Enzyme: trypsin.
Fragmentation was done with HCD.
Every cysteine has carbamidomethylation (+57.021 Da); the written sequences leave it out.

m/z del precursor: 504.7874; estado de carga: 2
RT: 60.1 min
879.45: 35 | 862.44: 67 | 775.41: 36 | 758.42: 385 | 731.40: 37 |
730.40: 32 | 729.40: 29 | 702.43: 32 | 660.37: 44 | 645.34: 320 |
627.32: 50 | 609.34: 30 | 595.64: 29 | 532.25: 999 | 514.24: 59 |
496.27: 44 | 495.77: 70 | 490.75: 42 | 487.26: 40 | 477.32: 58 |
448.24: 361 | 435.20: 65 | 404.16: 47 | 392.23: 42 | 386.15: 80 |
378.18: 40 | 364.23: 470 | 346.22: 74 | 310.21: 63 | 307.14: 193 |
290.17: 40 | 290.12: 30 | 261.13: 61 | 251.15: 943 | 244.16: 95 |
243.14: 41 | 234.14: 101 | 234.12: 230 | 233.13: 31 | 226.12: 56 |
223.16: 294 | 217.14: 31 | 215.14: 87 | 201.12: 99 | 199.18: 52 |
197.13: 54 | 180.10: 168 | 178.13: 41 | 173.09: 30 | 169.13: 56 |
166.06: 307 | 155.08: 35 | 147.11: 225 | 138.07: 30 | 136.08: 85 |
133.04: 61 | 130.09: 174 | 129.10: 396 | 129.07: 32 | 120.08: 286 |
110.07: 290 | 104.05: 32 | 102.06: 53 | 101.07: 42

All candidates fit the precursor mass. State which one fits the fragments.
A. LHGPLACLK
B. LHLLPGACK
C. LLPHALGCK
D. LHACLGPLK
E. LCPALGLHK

Choice B (LHLLPGACK). Number of matched b and y ions: 4 for A, 12 for B, 4 for C, 4 for D and 2 for E.

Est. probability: 0.99
Matched peaks: 532.25 (y(5)), 251.15 (b(2)), 364.23 (b(3)), 129.10 (y(1)-H2O), 758.42 (y(7)), 448.24 (y(8)++), 645.34 (y(6)), 223.16 (a(2)), 110.07 (imm(H)), 147.11 (y(1)), 307.14 (y(2)), 130.09 (y(1)-NH3), 386.15 (int(PGAC)), 346.22 (b(3)-H2O), 435.20 (y(4)), 133.04 (imm(C(cam))), 477.32 (b(4)), 226.12 (int(PGA)), 101.07 (int(GA-CO)), 378.18 (y(3)), 155.08 (int(PG)), 702.43 (b(7)), 129.07 (int(GA)), 290.12 (y(2)-NH3)